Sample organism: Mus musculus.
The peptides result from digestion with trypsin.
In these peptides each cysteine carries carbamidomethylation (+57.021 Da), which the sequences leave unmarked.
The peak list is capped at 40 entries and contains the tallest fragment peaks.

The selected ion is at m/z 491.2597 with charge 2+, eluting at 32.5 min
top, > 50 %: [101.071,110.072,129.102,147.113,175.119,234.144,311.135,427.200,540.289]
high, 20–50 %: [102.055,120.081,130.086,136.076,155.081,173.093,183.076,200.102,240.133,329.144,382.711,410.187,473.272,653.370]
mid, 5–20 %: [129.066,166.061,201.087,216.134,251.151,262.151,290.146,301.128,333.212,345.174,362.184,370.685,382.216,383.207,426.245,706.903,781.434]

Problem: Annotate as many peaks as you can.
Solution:
175.119: y(1) +R
290.146: y(2) +D
427.200: y(3) +H
540.289: y(4) +I
653.370: y(5) +L
781.434: y(6) +Q
201.087: b(2) +EA
329.144: b(3) +Q
382.216: y(6)-H2O++
382.711: y(6)-NH3++
183.076: b(2)-H2O
311.135: b(3)-H2O
102.055: a(1)
173.093: a(2)
200.102: AQ internal
251.151: IH internal
101.071: immonium Q
110.072: immonium H

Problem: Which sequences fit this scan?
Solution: EAQLIHDR
Confidence: 0.99

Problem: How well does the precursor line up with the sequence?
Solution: The m/z should be 491.2592 in theory, so the error is +0.9 ppm.

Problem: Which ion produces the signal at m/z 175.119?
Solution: The ion y(1) accounts for m/z 175.119: the last residue (R), charge 1+.

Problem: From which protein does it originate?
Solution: Solute carrier family 12 member 7 (Slc12a7, Q9WVL3), residues 949 to 956.